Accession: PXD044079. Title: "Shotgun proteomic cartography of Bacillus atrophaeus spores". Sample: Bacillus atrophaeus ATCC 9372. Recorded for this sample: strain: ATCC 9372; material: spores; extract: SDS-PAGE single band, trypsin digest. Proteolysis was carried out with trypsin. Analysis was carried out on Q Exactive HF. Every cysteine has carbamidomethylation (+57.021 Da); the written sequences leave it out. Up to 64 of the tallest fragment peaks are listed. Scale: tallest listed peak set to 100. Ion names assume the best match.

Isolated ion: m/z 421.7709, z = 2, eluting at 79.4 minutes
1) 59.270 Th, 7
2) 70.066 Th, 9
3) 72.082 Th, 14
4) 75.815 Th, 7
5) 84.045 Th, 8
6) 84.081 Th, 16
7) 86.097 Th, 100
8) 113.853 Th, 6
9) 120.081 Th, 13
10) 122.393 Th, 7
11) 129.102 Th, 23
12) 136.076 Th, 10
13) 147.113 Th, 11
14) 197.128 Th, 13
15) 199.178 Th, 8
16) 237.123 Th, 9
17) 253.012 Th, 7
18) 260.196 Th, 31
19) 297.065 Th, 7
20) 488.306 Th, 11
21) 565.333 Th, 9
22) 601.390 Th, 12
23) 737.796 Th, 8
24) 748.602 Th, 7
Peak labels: 86.097 (Imm-L/I); 260.196 (y2); 129.102 (y1-H2O); 84.081 (Imm-K-NH3); 601.390 (y5); 147.113 (y1); 488.306 (y4); 565.333 (b5-H2O); 84.045 (Imm-Q-NH3)
Possible sequences:
- QIILDLK - 0.98
Modifications: none
Elemental formula: C39H71N9O11
Calculated mass: 841.5273 Da
Precursor error: -0.1 ppm
Matched intensity: 63%
Species: Bacillus atrophaeus
Residues whose order the peaks leave open: Q1-I2, L4-D5